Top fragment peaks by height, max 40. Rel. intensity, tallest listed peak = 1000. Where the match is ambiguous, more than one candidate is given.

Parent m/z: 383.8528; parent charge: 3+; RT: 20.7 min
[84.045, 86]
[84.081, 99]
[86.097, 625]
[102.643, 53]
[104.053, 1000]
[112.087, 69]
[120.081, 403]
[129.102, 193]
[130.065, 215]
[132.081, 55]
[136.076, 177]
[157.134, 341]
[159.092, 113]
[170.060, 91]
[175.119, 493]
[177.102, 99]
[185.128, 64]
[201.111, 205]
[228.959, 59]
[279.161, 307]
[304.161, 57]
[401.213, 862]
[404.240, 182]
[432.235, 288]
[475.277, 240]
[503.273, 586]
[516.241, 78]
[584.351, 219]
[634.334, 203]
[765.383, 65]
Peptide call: RGFAAMDPER
Certainty: 99%
PTMs: none
Elemental formula: C48H76N16O15S
Theoretical neutral mass: 1148.5397 Da
Precursor mass error: -2.7 ppm
Backbone bonds with an ion: 6 of 9
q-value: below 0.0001
Protein's organism: Caulobacter vibrioides
Neutral mass: 1148.537 Da
Stretches of unproven order: R1-A4
Identified fragments:
104.053  immonium M
401.213  y3
503.273  b5
175.119  y1
120.081  immonium F
432.235  b4
475.277  a5
201.111  y3^2
404.240  a4
84.045  immonium E-H2O
516.241  y4
112.087  immonium R-NH3
304.161  y2

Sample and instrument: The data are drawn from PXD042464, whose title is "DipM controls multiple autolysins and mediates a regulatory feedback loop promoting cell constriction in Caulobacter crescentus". Origin (species): Caulobacter vibrioides. The protein sample was treated with trypsin for digestion. Fragmentation: HCD; instrument: Q Exactive Plus.